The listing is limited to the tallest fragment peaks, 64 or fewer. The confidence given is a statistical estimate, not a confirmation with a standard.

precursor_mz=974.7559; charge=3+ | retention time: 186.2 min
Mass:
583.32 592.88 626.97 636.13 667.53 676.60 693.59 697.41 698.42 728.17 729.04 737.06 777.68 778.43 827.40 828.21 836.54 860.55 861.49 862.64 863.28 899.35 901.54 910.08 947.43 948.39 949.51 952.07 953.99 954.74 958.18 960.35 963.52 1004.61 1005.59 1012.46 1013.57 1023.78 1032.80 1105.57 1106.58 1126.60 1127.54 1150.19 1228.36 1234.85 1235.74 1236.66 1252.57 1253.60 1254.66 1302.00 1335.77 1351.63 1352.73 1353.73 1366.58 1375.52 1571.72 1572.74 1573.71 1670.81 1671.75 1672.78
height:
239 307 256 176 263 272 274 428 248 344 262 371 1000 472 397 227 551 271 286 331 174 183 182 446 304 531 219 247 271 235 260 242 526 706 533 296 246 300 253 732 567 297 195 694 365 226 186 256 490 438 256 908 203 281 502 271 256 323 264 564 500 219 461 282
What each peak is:
ion	m/z
y4	583.32
y5	697.41
y6	860.55
y7	947.43
y8	1004.61
y9	1105.57
y10	1252.57
y10^2	626.97
y11	1351.63
y11^2	676.60
y16^2	899.35
b5	1012.46
b6	1126.60
b11	1571.72
b12	1670.81
b14^2	960.35
y11-H2O^2	667.53
y15-H2O^2	861.49
y5 iso1	698.42
y8 iso1	1005.59
y9 iso1	1106.58
b6 iso1	1127.54
y10 iso1	1253.60
Putative peptide: [+229.1629]-FEC[+57.0215]C[+57.0215]WNGSDSVVM[+15.9949]TGSYNNFFR (highly likely)
Modifications: a TMT 6/10/11-plex tag on the N-terminus, carbamidomethylation on C3, carbamidomethylation on C4 and oxidation on M13; Precursor mass error: +1.7 ppm; Share of listed intensity explained: 35%; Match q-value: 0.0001; Source protein: Serine/threonine-protein phosphatase 2A 55 kDa regulatory subunit B alpha isoform (PPP2R2A, P63151); Protein's organism: Homo sapiens; Order not fixed by the main ion series: F1-W5, G7-V11, N19-R22

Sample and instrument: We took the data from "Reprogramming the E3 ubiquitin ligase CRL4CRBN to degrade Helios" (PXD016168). This sample is of Homo sapiens origin. Recorded for this sample: run type: fraction series; strain: Jurkat; material: cells; health: T-cell acute lymphoblastic leukemia cell line; time: 4 hours; tmt channels: vehicle (DMSO) x3, ALV1 1 µM, ALV2 1 µM; fraction: 19. The enzyme used for digestion was trypsin. Instrument used: Orbitrap Fusion Lumos. Fragmentation used: CID. Fragment m/z values are accurate only to about 0.5.